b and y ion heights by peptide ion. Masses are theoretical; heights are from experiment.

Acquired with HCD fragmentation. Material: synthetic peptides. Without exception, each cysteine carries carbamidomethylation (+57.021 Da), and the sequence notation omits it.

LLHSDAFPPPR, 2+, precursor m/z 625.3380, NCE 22
175.119;3 y1
227.175;3 b2
272.172;1 y2
364.234;20 b3
369.224;6 y3
451.266;4 b4
466.277;37 y4
512.254;100 y9^2
566.293;6 b5
568.796;11 y10^2
613.346;9 y5
637.330;9 b6
684.383;8 y6
784.399;25 b7
799.410;8 y7
881.452;5 b8
886.442;26 y8
1023.501;6 y9
1075.557;1 b10

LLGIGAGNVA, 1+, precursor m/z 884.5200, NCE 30
189.123;7 y2
227.175;39 b2
284.197;100 b3
303.166;6 y3
360.188;5 y4
397.281;15 b4
431.225;7 y5
454.302;12 b5
488.246;48 y6
525.340;23 b6
582.361;13 b7
601.330;20 y7
658.352;25 y8
696.404;44 b8
771.436;9 y9
795.472;60 b9

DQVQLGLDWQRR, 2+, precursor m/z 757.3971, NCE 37
175.119;36 y1
244.093;100 b2
331.220;3 y2
343.161;25 b3
465.749;3 y7^2
471.220;9 b4
522.291;5 y8^2
584.304;3 b5
586.320;6 y9^2
635.854;8 y10^2
641.325;4 b6
645.358;30 y4
699.884;39 y11^2
760.385;3 y5
930.490;7 y7
1043.574;4 y8
1171.633;3 y9
1339.675;2 b11

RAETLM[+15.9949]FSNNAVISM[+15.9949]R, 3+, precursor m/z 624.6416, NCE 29
175.119;13 y1
261.639;3 y4^2
286.164;3 b5^2
311.173;3 y5^2
322.154;4 y2
357.188;7 b3
359.681;33 b6^2
409.186;40 y3
433.215;5 b7^2
476.731;10 b8^2
522.270;100 y4
533.753;3 b9^2
571.320;61 b5
590.774;36 b10^2
621.339;83 y5
626.293;98 b11^2
675.827;3 b12^2
692.376;28 y6
718.355;72 b6
806.419;21 y7
865.424;32 b7
920.462;18 y8
952.456;14 b8
1007.494;10 y9
1066.499;10 b9
1154.562;5 y10
1180.542;4 b10
1251.579;9 b11

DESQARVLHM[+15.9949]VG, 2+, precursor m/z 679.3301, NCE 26
245.077;6 b2
322.143;20 y3
344.156;1 b6^2
459.202;21 y4
513.779;1 y9^2
518.762;47 b9^2
531.205;2 b5
557.295;12 y10^2
572.286;3 y5
592.280;100 b10^2
621.817;13 y11^2
641.814;44 b11^2
687.306;3 b6
786.374;6 b7
827.456;2 y7
898.493;4 y8
899.458;31 b8
1036.517;22 b9
1113.583;1 y10

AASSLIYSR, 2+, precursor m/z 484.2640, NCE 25
143.081;41 b2
175.119;2 y1
230.114;13 b3
262.151;9 y2
317.146;4 b4
326.195;8 y5^2
369.711;1 y6^2
413.227;13 y7^2
425.214;57 y3
430.230;13 b5
448.745;3 y8^2
538.298;100 y4
543.314;6 b6
651.382;42 y5
738.414;39 y6
825.446;96 y7
896.484;5 y8

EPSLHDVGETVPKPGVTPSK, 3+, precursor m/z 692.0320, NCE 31
147.113;11 y1
227.103;1 b2
234.145;7 y2
314.135;1 b3
331.198;37 y3
343.198;8 y7^2
407.245;3 y8^2
432.245;10 y4
455.771;30 y9^2
505.306;3 y10^2
531.314;1 y5
533.246;2 b10^2
555.830;5 y11^2
564.278;2 b5
588.335;5 y6
620.351;1 y12^2
648.862;4 y13^2
679.305;1 b6
685.388;100 y7
698.396;3 y14^2
755.909;8 y15^2
778.373;4 b7
813.483;6 y8
824.439;14 y16^2
835.394;2 b8
880.981;1 y17^2
910.536;62 y9
924.497;4 y18^2
964.437;4 b9
1009.604;2 y10
1065.485;7 b10
1110.652;1 y11
1164.553;6 b11
1296.716;2 y13

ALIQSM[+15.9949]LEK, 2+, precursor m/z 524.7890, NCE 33
147.113;16 y1
185.128;100 b2
276.155;10 y2
298.213;12 b3
376.186;5 y6^2
389.239;12 y3
426.271;1 b4
432.728;23 y7^2
489.270;4 y8^2
536.275;9 y4
623.307;86 y5
660.339;2 b6
751.365;92 y6
773.423;1 b7
864.450;74 y7
977.534;2 y8